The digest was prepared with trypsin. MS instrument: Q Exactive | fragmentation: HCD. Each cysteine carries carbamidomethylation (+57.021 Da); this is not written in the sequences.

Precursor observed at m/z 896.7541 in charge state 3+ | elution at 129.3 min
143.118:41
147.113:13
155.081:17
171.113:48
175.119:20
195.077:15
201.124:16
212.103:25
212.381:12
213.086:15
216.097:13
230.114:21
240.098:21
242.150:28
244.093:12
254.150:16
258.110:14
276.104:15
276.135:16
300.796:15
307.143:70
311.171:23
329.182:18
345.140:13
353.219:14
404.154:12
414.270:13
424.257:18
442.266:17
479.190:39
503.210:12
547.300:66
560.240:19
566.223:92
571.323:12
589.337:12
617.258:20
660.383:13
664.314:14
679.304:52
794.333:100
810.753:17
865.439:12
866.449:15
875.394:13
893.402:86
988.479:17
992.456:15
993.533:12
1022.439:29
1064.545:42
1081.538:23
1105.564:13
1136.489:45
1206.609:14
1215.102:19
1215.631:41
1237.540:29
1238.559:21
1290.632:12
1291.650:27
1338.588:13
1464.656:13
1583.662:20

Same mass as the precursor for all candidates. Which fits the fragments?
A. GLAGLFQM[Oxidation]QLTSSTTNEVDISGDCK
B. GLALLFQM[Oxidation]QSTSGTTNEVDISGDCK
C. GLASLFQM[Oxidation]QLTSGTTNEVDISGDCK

Choice C, GLASLFQM[Oxidation]QLTSGTTNEVDISGDCK.

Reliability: 99%
Assigned peaks:
  143.118 a2
  147.113 y1
  171.113 b2
  201.124 int SL
  216.097 int TN
  240.098 y4++
  242.150 b3
  244.093 int NE
  276.135 int FQ
  307.143 y2
  311.171 b4-H2O
  329.182 b4
  345.140 int TNE
  404.154 y3-H2O
  414.270 a5
  424.257 b5-H2O
  442.266 b5
  479.190 y4
  503.210 y9-NH3++
  560.240 y10-NH3++
  566.223 y5
  571.323 b6-H2O
  589.337 b6
  679.304 y6
  794.333 y7
  875.394 y8-H2O
  893.402 y8
  1022.439 y9
  1105.564 b10
  1136.489 y10
  1206.609 b11
  1237.540 y11
  1338.588 y12
  1583.662 y15